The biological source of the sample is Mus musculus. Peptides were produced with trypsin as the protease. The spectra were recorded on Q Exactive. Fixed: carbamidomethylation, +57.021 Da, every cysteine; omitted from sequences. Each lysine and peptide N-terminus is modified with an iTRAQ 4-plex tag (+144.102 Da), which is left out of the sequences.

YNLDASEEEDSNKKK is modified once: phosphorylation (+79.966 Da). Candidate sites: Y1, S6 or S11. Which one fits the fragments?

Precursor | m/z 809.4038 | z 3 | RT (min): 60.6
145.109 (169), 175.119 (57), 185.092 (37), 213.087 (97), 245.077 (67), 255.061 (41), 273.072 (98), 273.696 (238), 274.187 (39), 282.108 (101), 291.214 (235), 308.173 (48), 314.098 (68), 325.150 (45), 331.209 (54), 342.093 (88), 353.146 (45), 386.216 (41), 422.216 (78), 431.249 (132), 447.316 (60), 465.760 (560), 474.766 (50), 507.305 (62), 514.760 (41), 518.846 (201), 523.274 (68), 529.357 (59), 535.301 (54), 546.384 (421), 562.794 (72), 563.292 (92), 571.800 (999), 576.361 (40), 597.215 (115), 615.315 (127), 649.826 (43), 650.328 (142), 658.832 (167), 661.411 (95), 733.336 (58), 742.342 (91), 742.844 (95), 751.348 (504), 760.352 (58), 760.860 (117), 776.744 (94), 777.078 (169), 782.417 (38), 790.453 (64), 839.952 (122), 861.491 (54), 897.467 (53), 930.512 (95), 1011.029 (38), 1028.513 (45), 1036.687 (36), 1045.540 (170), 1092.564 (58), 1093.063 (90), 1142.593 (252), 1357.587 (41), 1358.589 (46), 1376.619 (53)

On the basis of b2 at 422.216, b3 at 535.301 and b4 at 650.328, the site that fits is S6, not Y1. The modification must be on S6, not on S11, to fit y5^2 at 518.846, y6^2 at 576.361 and y5 at 1036.687. The modification is assigned to S6: YNLDAS[+79.9663]EEEDSNKKK.

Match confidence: firm, 99%
Interpreted peaks:
y1 291.214
y5 1036.687
y5^2 518.846
y6^2 576.361
b1 308.173
b2 422.216
b3 535.301
b4 650.328
y1-NH3 274.187
y2-NH3 546.384
y2-NH3^2 273.696
y11-H3PO4^2 839.952
y12-H3PO4^2 897.467
y14-H3PO4^2 1011.029
a3 507.305
precursor-H3PO4^3 776.744
cleaved tag 145.109
precursor-H3PO4^3 13C 777.078